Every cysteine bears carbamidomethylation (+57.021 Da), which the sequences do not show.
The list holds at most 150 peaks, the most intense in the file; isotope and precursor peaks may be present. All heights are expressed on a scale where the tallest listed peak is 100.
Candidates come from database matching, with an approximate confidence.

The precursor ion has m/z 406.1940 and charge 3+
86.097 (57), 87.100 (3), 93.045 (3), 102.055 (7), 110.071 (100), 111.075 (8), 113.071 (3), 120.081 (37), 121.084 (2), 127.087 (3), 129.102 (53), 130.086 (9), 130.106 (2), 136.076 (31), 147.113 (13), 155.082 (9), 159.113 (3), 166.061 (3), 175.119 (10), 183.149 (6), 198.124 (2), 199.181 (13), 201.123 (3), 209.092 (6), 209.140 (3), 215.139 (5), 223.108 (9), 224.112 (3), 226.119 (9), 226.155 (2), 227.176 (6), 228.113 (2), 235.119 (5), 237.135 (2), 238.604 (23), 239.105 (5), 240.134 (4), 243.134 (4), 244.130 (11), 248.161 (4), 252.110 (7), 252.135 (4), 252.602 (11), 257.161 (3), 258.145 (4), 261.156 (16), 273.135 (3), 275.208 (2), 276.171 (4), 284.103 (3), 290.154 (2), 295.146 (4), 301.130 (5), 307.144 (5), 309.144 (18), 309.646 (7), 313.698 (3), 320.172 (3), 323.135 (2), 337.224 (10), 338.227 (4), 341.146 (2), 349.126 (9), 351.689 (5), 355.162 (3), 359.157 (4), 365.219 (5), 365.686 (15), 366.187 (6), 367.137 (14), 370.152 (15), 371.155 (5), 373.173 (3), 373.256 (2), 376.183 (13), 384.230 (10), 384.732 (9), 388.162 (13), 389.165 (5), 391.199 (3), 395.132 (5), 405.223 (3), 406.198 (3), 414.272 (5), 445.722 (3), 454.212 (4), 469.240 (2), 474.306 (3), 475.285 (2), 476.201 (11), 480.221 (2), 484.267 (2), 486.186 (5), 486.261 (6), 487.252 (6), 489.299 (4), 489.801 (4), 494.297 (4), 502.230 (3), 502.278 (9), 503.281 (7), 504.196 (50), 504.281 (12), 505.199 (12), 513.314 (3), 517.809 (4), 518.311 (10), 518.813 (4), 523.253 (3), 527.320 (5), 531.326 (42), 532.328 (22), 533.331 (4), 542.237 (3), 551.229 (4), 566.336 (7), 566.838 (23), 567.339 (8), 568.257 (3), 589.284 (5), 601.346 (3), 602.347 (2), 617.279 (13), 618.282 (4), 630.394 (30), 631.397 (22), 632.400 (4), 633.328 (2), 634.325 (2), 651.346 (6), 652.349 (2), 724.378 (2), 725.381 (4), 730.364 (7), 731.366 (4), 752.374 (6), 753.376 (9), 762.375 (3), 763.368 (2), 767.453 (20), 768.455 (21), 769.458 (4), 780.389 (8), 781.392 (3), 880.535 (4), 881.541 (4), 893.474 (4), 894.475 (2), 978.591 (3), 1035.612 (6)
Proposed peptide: KEN(+0.98)NIIY(+79.97)NK
Assignment confidence: low
Lower-ranked matches: KENNIIY(+79.97)NK selected as M+1 (very low); KENN(+0.98)IIY(+79.97)NK (very low)
Neutral mass: 1215.560 Da
Interpreted peaks for the first candidate:
86.097,L/I immonium
129.102,y1-18
504.196,y3
136.076,Y immonium
309.144,y4(2+)
261.156,y2
365.686,y5(2+)
147.113,y1
617.279,y4
505.199,y3 iso1
252.602,y3(2+)
244.130,y2-17
130.086,y1-17
730.364,y5
102.055,E immonium
309.646,y4(2+) iso1
366.187,y5(2+) iso1
486.186,y3-18
618.282,y4 iso1
258.145,b2
240.134,b2-18
731.366,y5 iso1
355.162,b3-18
406.198,precursor(3+)
373.173,b3
87.100,L/I immonium iso1
480.221,y7(2+)
130.106,y1-18 iso1

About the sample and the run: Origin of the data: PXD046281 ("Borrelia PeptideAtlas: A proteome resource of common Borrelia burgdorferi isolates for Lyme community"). Taxon: Borreliella burgdorferi. Experimental condition: run type: fraction series; strain: B31-5A4; extract: total proteome, high pH reversed-phase fractionation; fraction: fraction 1.